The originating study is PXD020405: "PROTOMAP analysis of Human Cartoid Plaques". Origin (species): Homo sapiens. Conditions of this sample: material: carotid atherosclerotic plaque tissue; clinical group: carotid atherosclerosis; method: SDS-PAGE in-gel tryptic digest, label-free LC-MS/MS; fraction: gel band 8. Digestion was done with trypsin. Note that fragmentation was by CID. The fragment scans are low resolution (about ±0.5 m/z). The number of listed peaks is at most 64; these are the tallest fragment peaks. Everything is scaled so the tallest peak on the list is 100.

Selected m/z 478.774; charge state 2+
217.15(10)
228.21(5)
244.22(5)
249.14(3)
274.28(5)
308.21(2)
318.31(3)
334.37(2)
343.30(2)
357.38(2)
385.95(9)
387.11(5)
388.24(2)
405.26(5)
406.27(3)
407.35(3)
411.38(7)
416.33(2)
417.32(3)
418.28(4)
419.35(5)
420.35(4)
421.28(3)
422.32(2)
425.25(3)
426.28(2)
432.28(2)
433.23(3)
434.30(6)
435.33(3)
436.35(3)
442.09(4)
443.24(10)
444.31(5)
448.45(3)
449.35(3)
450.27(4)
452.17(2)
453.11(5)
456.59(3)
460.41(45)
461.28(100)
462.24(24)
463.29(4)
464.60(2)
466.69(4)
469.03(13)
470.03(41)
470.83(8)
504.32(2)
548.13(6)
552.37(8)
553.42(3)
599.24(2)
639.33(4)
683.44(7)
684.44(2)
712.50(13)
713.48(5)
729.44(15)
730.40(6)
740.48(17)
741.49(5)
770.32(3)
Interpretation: ENIKDIPK, probability 45% or anything else, probability 55%
Observed mass: 955.533 Da
Peak assignments:
217.15(10) ?
228.21(5) ?
244.22(5) ?
249.14(3) ?
274.28(5) ?
308.21(2) ?
318.31(3) ?
334.37(2) ?
343.30(2) ?
357.38(2) ?
385.95(9) ?
387.11(5) ?
388.24(2) ?
405.26(5) ?
406.27(3) ?
407.35(3) ?
411.38(7) ?
416.33(2) ?
417.32(3) ?
418.28(4) ?
419.35(5) ?
420.35(4) ?
421.28(3) ?
422.32(2) ?
425.25(3) ?
426.28(2) ?
432.28(2) ?
433.23(3) ?
434.30(6) ?
435.33(3) ?
436.35(3) ?
442.09(4) ?
443.24(10) ?
444.31(5) ?
448.45(3) ?
449.35(3) ?
450.27(4) ?
452.17(2) ?
453.11(5) ?
456.59(3) ?
460.41(45) ?
461.28(100) ?
462.24(24) ?
463.29(4) ?
464.60(2) ?
466.69(4) ?
469.03(13) ?
470.03(41) precursor-H2O++
470.83(8) ?
504.32(2) ?
548.13(6) ?
552.37(8) ?
553.42(3) ?
599.24(2) ?
639.33(4) ?
683.44(7) ?
684.44(2) ?
712.50(13) ?
713.48(5) ?
729.44(15) ?
730.40(6) ?
740.48(17) ?
741.49(5) ?
770.32(3) ?